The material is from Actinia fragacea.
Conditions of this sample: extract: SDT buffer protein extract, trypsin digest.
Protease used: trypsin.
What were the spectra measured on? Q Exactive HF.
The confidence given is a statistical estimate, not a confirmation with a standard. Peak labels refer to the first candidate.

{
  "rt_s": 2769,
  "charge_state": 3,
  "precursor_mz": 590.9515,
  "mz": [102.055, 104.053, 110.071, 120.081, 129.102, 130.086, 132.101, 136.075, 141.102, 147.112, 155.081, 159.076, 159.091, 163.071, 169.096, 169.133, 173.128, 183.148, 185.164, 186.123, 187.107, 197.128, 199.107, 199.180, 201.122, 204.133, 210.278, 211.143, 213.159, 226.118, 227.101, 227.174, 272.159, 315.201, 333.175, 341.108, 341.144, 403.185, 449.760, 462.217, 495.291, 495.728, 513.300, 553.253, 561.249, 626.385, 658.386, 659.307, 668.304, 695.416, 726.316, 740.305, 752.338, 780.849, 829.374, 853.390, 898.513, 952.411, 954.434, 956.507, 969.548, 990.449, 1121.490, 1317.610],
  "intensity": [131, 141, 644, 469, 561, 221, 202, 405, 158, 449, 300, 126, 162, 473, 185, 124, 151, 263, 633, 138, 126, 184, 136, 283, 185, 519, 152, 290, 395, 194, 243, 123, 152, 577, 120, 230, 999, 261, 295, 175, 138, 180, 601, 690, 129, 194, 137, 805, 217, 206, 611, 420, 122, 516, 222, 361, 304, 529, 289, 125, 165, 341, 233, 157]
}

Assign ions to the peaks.
PGAD internal 341.144
y11^2 659.307
y15^3 553.253
Imm-H 110.071
y1-18 129.102
y2 204.133
y14^2 780.849
y1 147.112
y6 740.305
Imm-Y 136.075
y7 853.390
y8 990.449
b2 211.143
a2 183.148
y9 1121.490
y15^2 829.374
y1-17 130.086
PGA internal 226.118
y8^2 495.728
y4 462.217
y11 1317.610
Imm-M 104.053
y2-18 186.123
Imm-E 102.055
y9^2 561.249
y2-17 187.107
y13^2 752.338
y3 333.175

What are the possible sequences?
IPGADPVMHLYDEEGK (confidence 99%)